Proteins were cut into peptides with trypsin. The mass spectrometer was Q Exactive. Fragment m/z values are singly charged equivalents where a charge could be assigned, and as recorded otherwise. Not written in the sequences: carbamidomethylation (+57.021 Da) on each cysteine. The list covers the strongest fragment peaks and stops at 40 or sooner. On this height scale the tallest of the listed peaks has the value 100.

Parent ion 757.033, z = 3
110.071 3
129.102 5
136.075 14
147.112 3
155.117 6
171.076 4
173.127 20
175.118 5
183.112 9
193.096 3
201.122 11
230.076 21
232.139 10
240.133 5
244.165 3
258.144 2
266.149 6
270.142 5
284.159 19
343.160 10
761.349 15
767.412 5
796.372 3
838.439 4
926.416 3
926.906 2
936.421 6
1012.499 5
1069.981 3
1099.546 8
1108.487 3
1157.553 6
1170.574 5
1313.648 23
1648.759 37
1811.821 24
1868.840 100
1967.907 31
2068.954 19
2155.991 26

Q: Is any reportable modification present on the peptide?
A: Negative.

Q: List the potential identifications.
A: {"ISTVGYGYDRPIADNNTAEGR": 0.99}

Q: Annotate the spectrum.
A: 1868.840 [y17], 1648.759 [y15], 1967.907 [y18], 2155.991 [y20], 1811.821 [y16], 1313.648 [y12], 230.076 [int DN], 173.127 [a2], 2068.954 [y19], 284.159 [b3-H2O], 761.349 [y7], 136.075 [imm. Y], 201.122 [b2], 232.139 [y2], 183.112 [b2-H2O], 1157.553 [y11], 175.118 [y1], 240.133 [int TVG-H2O], 926.416 [y17-NH3^2], 1069.981 [y20-NH3^2], 796.372 [y14^2], 258.144 [int TVG]

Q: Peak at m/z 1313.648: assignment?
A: m/z 1313.648 is due to y12, that is, the last 12 residues (RPIADNNTAEGR), charge 1+.

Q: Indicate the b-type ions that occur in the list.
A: b2.

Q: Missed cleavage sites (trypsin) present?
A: No missed cleavages.

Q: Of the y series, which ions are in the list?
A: y1, y2, y7, y11, y12, y14, y15, y16, y17, y18, y19 and y20.